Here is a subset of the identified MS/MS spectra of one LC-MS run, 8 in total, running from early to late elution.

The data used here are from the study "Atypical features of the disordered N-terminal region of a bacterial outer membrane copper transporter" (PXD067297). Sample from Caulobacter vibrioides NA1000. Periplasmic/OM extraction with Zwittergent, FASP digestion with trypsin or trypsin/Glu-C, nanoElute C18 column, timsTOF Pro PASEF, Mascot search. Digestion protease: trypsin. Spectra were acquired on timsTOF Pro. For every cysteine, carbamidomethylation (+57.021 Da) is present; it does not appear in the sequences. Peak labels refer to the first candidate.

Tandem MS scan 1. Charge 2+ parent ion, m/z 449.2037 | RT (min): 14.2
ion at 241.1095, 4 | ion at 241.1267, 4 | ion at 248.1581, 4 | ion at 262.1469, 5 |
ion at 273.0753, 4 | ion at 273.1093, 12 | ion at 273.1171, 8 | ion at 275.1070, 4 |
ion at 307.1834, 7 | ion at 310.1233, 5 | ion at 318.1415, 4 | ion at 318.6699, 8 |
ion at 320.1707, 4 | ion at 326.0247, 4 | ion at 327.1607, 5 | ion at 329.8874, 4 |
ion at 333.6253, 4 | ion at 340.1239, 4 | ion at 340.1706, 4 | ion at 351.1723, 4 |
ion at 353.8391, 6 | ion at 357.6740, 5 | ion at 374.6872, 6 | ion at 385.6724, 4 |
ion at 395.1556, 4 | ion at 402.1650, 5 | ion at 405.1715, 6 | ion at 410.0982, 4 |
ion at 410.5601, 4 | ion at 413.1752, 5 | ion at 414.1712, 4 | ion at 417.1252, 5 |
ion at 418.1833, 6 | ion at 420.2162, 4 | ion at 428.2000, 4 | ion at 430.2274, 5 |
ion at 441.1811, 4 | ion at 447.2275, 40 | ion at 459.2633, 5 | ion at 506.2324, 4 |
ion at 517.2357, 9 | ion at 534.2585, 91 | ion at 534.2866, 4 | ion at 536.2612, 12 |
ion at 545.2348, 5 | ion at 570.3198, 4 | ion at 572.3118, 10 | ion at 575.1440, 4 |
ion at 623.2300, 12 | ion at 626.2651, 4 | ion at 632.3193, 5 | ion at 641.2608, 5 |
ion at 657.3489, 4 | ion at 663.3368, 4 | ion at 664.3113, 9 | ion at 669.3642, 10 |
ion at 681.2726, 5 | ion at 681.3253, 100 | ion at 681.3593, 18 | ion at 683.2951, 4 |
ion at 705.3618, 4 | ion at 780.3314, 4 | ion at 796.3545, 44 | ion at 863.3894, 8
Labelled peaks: 262.1469 -> y2; 273.1171 -> internal SQG; 447.2275 -> y4; 517.2357 -> y5-NH3; 534.2585 -> y5; 681.3253 -> y6; 796.3545 -> y7
Proposed sequence: TDFSQGSR, 98%
Elemental formula: C36H56N12O15; Precursor mass error: -6.6 ppm; Share of listed intensity explained: 49%; Bonds covered: 5 of 7; Termini: one end was not made by the enzyme; Order not fixed by the main ion series: Q5-G6, S7-R8

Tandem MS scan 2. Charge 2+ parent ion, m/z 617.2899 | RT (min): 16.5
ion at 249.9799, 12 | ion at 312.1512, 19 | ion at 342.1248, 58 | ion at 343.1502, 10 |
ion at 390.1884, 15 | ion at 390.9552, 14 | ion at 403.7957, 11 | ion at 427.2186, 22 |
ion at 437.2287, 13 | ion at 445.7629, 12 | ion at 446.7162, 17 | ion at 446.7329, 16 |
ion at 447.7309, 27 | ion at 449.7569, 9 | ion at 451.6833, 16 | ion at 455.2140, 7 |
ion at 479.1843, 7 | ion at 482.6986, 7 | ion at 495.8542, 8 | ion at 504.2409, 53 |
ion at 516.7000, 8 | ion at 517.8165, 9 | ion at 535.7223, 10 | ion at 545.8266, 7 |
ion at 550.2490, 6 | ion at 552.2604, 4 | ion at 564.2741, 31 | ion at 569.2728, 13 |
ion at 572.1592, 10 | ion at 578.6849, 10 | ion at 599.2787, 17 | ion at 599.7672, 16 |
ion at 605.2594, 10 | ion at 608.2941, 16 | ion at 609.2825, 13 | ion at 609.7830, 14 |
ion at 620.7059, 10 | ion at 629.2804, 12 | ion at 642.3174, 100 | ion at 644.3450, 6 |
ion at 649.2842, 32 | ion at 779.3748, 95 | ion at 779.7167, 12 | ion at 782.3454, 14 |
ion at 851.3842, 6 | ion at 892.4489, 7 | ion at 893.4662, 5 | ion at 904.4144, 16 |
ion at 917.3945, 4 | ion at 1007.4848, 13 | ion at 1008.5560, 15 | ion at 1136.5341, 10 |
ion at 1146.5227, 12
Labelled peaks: 342.1248 -> b3; 390.1884 -> y7^2; 427.2186 -> a4; 437.2287 -> y4-NH3; 446.7329 -> y8^2; 455.2140 -> b4; 504.2409 -> y9^2; 608.2941 -> precursor-H2O^2; 642.3174 -> y6; 649.2842 -> b6; 779.3748 -> y7; 892.4489 -> y8; 917.3945 -> b8; 1007.4848 -> y9; 1136.5341 -> y10
Proposed sequence: PEDIHGMHAAR, 99%
Elemental formula: C51H80N18O16S; Precursor mass error: -5.5 ppm; Share of listed intensity explained: 50%; Bonds covered: 7 of 10; Termini: one end was not made by the enzyme; Order not fixed by the main ion series: M7-H8, A9-R11

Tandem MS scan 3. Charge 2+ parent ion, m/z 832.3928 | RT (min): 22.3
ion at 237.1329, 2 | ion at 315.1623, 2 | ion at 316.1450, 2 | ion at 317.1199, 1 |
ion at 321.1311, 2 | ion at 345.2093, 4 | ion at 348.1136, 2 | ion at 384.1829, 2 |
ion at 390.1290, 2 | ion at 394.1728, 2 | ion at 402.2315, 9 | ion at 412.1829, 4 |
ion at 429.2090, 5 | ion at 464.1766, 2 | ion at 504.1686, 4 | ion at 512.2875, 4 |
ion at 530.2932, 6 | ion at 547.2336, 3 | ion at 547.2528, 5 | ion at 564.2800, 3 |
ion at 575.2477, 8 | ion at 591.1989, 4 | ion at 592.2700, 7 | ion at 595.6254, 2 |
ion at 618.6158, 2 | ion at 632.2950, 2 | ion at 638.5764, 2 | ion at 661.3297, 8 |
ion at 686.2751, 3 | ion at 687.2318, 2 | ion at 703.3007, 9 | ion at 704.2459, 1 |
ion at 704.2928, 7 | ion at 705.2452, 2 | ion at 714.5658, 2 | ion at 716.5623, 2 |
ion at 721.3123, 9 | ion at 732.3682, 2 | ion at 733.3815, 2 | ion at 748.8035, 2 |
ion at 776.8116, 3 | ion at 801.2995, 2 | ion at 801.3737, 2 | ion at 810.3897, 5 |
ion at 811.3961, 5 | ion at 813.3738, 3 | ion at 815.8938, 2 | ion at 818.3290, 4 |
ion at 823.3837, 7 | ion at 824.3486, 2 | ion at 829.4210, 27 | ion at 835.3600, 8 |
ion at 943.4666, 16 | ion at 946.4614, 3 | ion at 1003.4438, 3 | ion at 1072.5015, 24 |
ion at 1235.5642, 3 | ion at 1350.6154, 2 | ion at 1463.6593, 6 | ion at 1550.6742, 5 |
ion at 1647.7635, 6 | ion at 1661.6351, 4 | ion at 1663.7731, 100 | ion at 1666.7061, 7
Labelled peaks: 315.1623 -> b4; 345.2093 -> y3; 384.1829 -> internal QGPT; 402.2315 -> y4; 412.1829 -> b5-NH3; 429.2090 -> b5; 464.1766 -> internal GNYE; 512.2875 -> y5-H2O; 530.2932 -> y5; 575.2477 -> b6-NH3; 592.2700 -> b6; 661.3297 -> y6; 703.3007 -> b7-H2O; 704.2928 -> b7-NH3; 721.3123 -> b7; 732.3682 -> y7; 818.3290 -> b8-NH3; 823.3837 -> precursor-H2O^2; 829.4210 -> y8; 835.3600 -> b8; 943.4666 -> y9; 1003.4438 -> b10; 1072.5015 -> y10; 1235.5642 -> y11; 1463.6593 -> y14; 1550.6742 -> y15; 1663.7731 -> precursor
Proposed sequence: LSGGNYENPAMQGPTK, 99%
Elemental formula: C70H110N20O25S; Precursor mass error: +2.3 ppm; Share of listed intensity explained: 74%; Bonds covered: 12 of 15; Termini: one end was not made by the enzyme; Order not fixed by the main ion series: P14-K16

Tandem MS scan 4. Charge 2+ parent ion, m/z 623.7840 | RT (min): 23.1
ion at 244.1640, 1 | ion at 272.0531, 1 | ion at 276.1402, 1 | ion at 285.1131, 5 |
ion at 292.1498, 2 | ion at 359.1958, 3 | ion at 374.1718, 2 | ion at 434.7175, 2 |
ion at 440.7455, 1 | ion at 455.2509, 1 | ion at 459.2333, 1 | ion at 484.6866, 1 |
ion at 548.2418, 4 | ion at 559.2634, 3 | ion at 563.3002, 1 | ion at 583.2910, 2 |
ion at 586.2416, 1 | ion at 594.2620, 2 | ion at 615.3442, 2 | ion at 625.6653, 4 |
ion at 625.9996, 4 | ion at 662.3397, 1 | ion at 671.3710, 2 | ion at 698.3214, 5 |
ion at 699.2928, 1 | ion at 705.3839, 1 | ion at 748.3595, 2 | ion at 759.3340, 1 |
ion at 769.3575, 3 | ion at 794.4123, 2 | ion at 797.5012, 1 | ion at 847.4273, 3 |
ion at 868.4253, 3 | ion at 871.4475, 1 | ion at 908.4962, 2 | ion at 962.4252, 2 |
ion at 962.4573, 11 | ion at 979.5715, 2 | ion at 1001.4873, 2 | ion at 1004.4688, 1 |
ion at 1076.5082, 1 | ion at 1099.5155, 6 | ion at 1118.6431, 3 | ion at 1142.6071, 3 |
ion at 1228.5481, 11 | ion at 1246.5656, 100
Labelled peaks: 548.2418 -> b4; 586.2416 -> y5; 748.3595 -> b6; 847.4273 -> b7; 962.4573 -> b8; 1099.5155 -> b9; 1246.5656 -> precursor
Proposed sequence: RFEDLSVDHE, 90%
Elemental formula: C53H79N15O20; Precursor mass error: -7.3 ppm; Share of listed intensity explained: 59%; Bonds covered: 6 of 9; Termini: one end was not made by the enzyme; Order not fixed by the main ion series: R1-D4

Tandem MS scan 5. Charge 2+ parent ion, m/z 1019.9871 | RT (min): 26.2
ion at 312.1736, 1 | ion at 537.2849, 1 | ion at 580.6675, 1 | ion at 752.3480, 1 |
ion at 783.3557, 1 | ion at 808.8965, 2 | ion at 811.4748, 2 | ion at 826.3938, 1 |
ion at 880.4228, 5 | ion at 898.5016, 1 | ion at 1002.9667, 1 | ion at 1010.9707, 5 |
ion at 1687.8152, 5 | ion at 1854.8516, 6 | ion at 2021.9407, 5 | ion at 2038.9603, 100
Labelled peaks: 783.3557 -> y16-NH3^2; 808.8965 -> b17^2; 811.4748 -> b8; 898.5016 -> b9; 1010.9707 -> precursor-H2O^2; 1687.8152 -> b18; 1854.8516 -> y19; 2038.9603 -> precursor
Proposed sequence: LASGQQLISHGSGGDAHAAFD, 85%
Elemental formula: C86H131N27O31; Precursor mass error: +4.5 ppm; Share of listed intensity explained: 88%; Bonds covered: 5 of 20; Termini: one end was not made by the enzyme; Order not fixed by the main ion series: L1-A2, S3-I8, H10-H17, A19-D21

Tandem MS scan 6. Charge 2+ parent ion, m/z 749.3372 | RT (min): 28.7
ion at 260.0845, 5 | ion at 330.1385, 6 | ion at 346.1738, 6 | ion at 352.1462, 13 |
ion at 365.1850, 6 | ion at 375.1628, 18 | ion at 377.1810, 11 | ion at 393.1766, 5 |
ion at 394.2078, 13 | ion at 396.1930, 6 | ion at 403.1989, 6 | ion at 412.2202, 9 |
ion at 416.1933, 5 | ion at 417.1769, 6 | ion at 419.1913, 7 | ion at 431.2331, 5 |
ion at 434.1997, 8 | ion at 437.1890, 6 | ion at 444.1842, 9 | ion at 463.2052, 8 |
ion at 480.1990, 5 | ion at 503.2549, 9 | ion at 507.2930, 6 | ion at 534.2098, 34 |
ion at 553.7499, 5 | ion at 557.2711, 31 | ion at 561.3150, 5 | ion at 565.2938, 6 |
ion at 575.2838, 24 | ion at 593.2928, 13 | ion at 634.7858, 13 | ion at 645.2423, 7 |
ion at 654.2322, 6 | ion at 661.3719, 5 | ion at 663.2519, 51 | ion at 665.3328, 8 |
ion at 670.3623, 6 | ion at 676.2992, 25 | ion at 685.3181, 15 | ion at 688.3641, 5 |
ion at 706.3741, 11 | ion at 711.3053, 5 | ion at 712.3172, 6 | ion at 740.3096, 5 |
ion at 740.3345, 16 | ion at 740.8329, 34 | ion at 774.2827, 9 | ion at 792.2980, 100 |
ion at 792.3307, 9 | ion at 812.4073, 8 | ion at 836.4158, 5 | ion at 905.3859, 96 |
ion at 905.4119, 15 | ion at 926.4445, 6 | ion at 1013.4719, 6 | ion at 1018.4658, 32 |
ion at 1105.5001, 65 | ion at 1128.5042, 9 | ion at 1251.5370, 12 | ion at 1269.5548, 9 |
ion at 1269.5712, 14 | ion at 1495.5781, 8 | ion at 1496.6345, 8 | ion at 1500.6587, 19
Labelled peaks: 375.1628 -> b4-H2O; 393.1766 -> b4; 419.1913 -> y3; 444.1842 -> y7-H2O^2; 534.2098 -> y4; 565.2938 -> a6; 575.2838 -> b6-H2O; 593.2928 -> b6; 634.7858 -> y10^2; 645.2423 -> y5-H2O; 663.2519 -> y5; 676.2992 -> y11-H2O^2; 685.3181 -> y11^2; 688.3641 -> b7-H2O; 706.3741 -> b7; 712.3172 -> y12-NH3^2; 740.3345 -> precursor-H2O^2; 740.8329 -> precursor-NH3^2; 774.2827 -> y6-H2O; 792.2980 -> y6; 905.3859 -> y7; 1018.4658 -> y8; 1105.5001 -> y9; 1251.5370 -> y10-NH3
Proposed sequence: GATYSILEEDEDR, 99%
Elemental formula: C62H96N16O27; Precursor mass error: -2.2 ppm; Share of listed intensity explained: 65%; Bonds covered: 9 of 12; Termini: one end was not made by the enzyme; Order not fixed by the main ion series: G1-A2, E11-R13

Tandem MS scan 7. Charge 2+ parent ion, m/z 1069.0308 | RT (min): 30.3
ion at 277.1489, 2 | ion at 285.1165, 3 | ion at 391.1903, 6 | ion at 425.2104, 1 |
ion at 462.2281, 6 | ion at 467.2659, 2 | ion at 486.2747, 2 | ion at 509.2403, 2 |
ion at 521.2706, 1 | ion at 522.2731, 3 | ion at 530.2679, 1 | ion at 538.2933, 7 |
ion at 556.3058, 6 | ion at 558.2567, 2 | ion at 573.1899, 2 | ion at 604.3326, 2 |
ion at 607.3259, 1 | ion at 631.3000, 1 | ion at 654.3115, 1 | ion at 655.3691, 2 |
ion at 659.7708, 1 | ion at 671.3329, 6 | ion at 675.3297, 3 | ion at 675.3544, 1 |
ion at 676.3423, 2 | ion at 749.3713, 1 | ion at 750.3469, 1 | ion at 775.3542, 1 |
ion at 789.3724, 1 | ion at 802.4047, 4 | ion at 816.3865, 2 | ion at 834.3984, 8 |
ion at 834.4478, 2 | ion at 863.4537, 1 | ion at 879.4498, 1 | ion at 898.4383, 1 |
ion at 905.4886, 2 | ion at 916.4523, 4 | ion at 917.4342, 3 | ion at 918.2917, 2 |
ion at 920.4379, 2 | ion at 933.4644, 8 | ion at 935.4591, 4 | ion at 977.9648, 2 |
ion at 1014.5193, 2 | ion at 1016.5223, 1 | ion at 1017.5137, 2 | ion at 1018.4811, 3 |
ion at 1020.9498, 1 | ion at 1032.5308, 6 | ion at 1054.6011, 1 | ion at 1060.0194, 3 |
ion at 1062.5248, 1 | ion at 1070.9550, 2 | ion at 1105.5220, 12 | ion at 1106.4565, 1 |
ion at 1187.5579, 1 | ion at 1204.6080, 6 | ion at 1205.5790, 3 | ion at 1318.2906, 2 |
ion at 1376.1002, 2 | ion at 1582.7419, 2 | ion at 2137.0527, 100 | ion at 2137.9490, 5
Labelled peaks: 391.1903 -> y3; 425.2104 -> b5-H2O; 462.2281 -> y4; 538.2933 -> b6-H2O; 556.3058 -> b6; 654.3115 -> b7-NH3; 671.3329 -> b7; 675.3297 -> y6; 816.3865 -> b8-H2O; 834.3984 -> b8; 916.4523 -> b9-NH3; 917.4342 -> y8; 933.4644 -> b9; 1014.5193 -> b10-H2O; 1018.4811 -> y9; 1032.5308 -> b10; 1060.0194 -> precursor-H2O^2; 1105.5220 -> y10; 1187.5579 -> y11-NH3; 1204.6080 -> y11; 2137.0527 -> precursor
Proposed sequence: LANGSIDYVVSTNQNVASRE, 99%
Elemental formula: C89H145N27O34; Precursor mass error: +1.1 ppm; Share of listed intensity explained: 71%; Bonds covered: 10 of 19; Termini: one end was not made by the enzyme; Order not fixed by the main ion series: L1-I6, N13-Q14, N15-V16, S18-E20

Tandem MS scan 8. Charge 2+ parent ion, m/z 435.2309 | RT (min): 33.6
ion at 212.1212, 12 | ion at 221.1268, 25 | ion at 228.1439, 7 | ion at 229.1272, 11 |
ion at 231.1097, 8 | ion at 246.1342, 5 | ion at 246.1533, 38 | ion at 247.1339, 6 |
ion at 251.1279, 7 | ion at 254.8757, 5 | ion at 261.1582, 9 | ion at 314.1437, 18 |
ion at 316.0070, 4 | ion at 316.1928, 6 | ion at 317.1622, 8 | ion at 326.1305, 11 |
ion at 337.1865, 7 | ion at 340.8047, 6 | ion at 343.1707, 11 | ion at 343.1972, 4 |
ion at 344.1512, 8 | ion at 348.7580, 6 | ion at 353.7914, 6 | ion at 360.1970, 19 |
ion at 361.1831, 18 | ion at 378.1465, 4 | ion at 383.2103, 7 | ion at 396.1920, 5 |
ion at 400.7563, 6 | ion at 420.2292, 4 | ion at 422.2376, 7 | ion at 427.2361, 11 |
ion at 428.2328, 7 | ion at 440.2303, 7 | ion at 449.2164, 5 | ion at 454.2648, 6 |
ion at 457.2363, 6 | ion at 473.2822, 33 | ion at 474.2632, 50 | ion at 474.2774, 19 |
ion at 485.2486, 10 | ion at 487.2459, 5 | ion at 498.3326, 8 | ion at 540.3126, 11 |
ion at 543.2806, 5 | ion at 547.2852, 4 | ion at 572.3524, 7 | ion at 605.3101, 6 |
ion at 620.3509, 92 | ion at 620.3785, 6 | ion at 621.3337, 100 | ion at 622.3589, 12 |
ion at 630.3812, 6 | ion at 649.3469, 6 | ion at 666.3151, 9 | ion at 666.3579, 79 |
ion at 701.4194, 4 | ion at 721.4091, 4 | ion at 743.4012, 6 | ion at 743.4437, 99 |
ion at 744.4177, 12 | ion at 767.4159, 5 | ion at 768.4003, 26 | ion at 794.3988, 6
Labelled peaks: 221.1268 -> a2; 228.1439 -> y2-H2O; 229.1272 -> y2-NH3; 231.1097 -> b2-H2O; 246.1533 -> y2; 343.1707 -> y3-H2O; 344.1512 -> y3-NH3; 361.1831 -> y3; 396.1920 -> b3; 457.2363 -> y4-NH3; 474.2632 -> y4; 621.3337 -> y5; 768.4003 -> y6
Proposed sequence: TFFLN(deam)AR, 98%
Elemental formula: C41H60N10O11; Precursor mass error: +3.4 ppm; Share of listed intensity explained: 32%; Bonds covered: 5 of 6; Order not fixed by the main ion series: A6-R7